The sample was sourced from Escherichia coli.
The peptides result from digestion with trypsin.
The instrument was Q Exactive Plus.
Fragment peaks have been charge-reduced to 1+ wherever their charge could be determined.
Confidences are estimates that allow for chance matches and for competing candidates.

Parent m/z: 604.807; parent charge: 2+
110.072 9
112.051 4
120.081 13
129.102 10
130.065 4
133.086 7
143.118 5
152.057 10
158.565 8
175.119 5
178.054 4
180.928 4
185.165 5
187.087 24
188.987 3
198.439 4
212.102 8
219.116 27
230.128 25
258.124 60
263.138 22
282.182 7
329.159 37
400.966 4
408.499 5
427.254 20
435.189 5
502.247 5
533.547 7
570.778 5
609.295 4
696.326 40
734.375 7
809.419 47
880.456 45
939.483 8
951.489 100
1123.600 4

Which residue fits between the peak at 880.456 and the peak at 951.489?
Observed difference: 71.033. Matching residue: alanine (A). Residue mass: 71.037.

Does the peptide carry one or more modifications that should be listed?
None.

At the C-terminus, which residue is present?
R, arginine.

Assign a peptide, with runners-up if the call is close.
1. AWAALSEFTGR (confidence 0.99)

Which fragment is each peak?
175.119 y1, 609.295 y5, 696.326 y6, 809.419 y7, 880.456 y8, 951.489 y9, 258.124 b2, 329.159 b3, 230.128 a2, 435.189 int(EFTG), 120.081 imm(F)